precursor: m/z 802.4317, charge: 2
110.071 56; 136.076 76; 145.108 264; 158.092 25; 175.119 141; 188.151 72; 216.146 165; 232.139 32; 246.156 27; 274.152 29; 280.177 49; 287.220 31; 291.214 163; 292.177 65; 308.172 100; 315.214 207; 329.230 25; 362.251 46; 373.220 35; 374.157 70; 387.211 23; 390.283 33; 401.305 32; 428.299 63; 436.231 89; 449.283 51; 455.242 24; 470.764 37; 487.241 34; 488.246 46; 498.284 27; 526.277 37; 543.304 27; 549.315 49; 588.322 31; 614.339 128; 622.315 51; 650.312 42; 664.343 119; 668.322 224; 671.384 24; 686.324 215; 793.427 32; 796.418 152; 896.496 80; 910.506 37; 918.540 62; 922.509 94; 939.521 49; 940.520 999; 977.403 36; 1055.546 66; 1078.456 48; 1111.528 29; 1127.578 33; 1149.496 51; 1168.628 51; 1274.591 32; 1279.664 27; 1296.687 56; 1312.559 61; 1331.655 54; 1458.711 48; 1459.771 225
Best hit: none found
Neutral mass: 1602.849 Da

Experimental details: The sample comes from Mus musculus. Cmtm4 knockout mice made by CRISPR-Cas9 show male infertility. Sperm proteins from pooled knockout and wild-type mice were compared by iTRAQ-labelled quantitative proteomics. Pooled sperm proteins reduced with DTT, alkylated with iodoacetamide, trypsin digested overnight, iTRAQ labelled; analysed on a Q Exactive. Sample details: material: sperm; itraq mix: Cmtm4 knockout and wild type. Protein digestion was performed with trypsin. Acquired on Q Exactive.